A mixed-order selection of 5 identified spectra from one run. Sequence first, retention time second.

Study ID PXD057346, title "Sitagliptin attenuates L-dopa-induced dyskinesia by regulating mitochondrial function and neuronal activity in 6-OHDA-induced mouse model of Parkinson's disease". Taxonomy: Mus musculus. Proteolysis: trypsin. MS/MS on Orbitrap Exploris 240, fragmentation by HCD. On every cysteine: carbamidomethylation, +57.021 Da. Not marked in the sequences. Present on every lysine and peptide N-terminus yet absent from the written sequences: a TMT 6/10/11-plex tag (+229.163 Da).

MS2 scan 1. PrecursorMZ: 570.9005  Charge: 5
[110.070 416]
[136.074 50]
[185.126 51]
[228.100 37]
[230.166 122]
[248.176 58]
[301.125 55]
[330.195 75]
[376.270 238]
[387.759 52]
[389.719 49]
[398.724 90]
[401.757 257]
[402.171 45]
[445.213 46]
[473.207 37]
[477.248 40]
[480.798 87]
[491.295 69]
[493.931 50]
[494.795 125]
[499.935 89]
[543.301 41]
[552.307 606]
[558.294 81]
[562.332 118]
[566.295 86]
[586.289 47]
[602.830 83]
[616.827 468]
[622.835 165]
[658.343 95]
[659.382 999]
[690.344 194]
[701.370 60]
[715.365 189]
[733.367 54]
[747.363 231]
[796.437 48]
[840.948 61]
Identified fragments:
110.070 → Imm-H
136.074 → Imm-Y
185.126 → internal LA
230.166 → tag ion
301.125 → internal YH
330.195 → y4++
376.270 → y1+
389.719 → y5-H2O++
398.724 → y5++
401.757 → b3++
402.171 → internal TYH
473.207 → internal ATYH
491.295 → y2+
494.795 → b4++
543.301 → b5-H2O++
552.307 → b5++
562.332 → y3+
566.295 → y8++
616.827 → b6++
622.835 → y9++
659.382 → y4+
690.344 → b7++
747.363 → b8++
796.437 → y5+
Matches:
* SQKWDEM[Oxidation]NILATYHPADK - very high
tR = 59.6 min

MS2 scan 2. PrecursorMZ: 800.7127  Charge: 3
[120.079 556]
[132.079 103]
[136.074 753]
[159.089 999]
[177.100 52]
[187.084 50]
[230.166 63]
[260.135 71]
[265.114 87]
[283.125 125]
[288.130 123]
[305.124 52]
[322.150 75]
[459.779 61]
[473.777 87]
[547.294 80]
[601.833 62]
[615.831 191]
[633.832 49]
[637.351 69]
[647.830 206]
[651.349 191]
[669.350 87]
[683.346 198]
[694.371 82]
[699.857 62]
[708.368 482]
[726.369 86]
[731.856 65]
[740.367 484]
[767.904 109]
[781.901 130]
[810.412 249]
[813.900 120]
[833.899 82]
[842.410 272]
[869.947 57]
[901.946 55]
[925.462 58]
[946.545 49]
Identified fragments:
120.079 → Imm-F
136.074 → Imm-Y
159.089 → Imm-W
230.166 → tag ion
260.135 → internal TW-CO
265.114 → y2-H2O+
283.125 → y2+
288.130 → internal TW
473.777 → b4++
547.294 → b5++
647.830 → b7++
683.346 → b8++
731.856 → b9-NH3++
740.367 → b9++
813.900 → b10++
833.899 → b11-NH3++
842.410 → b11++
946.545 → b4+
Matches:
* TKEEM[Oxidation]SNANFGFTWYT - very high
tR = 83.3 min

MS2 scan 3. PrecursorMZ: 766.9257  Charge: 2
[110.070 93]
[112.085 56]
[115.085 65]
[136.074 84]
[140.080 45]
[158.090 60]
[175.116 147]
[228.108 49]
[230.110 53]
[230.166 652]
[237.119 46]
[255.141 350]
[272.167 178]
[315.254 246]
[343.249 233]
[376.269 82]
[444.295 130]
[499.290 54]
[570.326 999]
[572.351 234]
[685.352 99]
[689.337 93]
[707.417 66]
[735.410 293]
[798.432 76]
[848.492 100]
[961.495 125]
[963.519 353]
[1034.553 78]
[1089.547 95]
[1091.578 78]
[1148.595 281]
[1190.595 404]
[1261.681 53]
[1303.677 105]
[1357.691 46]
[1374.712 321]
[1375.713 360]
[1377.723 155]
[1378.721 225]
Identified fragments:
112.085 → Imm-R-NH3
136.074 → Imm-Y
158.090 → y1-NH3+
175.116 → y1+
230.110 → internal TQ
230.166 → tag ion
255.141 → y2-NH3+
272.167 → y2+
315.254 → a1+
343.249 → b1+
444.295 → b2+
499.290 → y5+
570.326 → y6+
572.351 → b3+
685.352 → y7+
707.417 → a4+
735.410 → b4+
798.432 → y8+
848.492 → b5+
961.495 → y9+
963.519 → b6+
1034.553 → b7+
1089.547 → y10+
1091.578 → b8+
1148.595 → b9+
1190.595 → y11+
1261.681 → b10+
Matches:
* ITQYLDAGGIPR - very high
tR = 75.0 min

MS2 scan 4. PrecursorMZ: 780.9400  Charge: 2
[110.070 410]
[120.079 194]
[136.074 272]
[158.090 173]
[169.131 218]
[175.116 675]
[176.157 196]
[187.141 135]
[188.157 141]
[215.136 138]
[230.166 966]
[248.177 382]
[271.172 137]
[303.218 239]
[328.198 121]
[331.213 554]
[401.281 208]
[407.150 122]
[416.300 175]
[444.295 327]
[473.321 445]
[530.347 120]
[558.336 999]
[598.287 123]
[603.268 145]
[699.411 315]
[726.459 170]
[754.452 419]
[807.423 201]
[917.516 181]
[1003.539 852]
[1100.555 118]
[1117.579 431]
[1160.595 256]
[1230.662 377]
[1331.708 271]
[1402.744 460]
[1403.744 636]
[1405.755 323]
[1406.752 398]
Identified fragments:
136.074 → Imm-Y
158.090 → y1-NH3+
175.116 → y1+
230.166 → tag ion
271.172 → y2-NH3+
303.218 → a1+
331.213 → b1+
401.281 → y3+
407.150 → internal YNE
416.300 → a2+
444.295 → b2+
558.336 → b3+
603.268 → internal PVYNE
726.459 → a5+
754.452 → b5+
807.423 → y6+
917.516 → b6+
1003.539 → y8+
1100.555 → y9-NH3+
1117.579 → y9+
1160.595 → b8+
1230.662 → y10+
Matches:
* TLNPVYNEILR - very high
tR = 73.1 min

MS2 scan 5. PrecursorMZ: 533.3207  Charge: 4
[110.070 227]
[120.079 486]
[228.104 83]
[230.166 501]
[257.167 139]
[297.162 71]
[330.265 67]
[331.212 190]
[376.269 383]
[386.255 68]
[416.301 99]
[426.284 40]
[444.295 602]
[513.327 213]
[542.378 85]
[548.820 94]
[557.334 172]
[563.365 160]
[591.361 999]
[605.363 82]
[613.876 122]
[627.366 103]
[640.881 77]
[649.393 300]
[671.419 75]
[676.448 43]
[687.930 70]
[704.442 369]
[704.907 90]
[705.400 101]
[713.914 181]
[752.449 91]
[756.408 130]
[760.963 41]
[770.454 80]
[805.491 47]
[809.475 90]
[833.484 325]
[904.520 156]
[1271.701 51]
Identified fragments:
110.070 → Imm-H
120.079 → Imm-F
230.166 → tag ion
257.167 → y2++
331.212 → b1+
376.269 → y1+
416.301 → a2+
426.284 → b2-H2O+
444.295 → b2+
513.327 → y2+
542.378 → internal ALK
548.820 → y5-NH3++
557.334 → y5++
563.365 → a3+
591.361 → b3+
605.363 → y6-NH3++
613.876 → y6++
627.366 → y3+
640.881 → y7-NH3++
649.393 → y7++
671.419 → internal EALK
676.448 → a4+
687.930 → b8++
704.442 → b4+
704.907 → y8-H2O++
705.400 → y8-NH3++
713.914 → y8++
752.449 → b9++
756.408 → y4+
770.454 → y9++
805.491 → a5+
809.475 → b10++
833.484 → b5+
904.520 → b6+
Matches:
* TLFLEALKENHK - very high
tR = 67.8 min